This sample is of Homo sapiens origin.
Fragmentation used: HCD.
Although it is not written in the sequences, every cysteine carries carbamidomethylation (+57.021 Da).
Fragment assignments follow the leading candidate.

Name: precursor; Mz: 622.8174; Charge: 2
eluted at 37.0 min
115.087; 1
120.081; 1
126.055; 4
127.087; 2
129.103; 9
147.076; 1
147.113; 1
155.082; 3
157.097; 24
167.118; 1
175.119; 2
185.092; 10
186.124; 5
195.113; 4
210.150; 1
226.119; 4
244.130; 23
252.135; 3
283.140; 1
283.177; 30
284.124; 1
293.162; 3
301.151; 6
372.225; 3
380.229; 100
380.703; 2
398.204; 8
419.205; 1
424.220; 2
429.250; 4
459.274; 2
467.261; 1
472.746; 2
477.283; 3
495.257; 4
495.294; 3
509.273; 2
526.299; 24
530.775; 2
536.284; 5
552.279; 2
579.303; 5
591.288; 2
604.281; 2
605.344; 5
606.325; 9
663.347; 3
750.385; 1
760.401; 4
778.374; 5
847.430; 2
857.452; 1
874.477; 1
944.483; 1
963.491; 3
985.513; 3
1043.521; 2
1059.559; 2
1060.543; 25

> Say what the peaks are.
301.151 [y3], 398.204 [y4], 495.257 [y5], 552.279 [y6], 778.374 [y8], 963.491 [y10], 1060.543 [y11], 530.775 [y11(2+)], 579.303 [y12(2+)], 185.092 [b2], 467.261 [b5], 750.385 [b8], 847.430 [b9], 424.220 [b9(2+)], 944.483 [b10], 472.746 [b10(2+)], 283.140 [y3-H2O], 284.124 [y3-NH3], 1043.521 [y11-NH3], 157.097 [a2], 252.135 [int. PPG], 283.177 [int. PGK], 380.229 [int. PPGK], 477.283 [int. PPGKP], 509.273 [int. PGKPQ(deam)], 606.325 [int. PPGKPQ(deam)]

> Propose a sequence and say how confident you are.
SPPGKPQ(deam)GPPPQG
Confidence: 0.99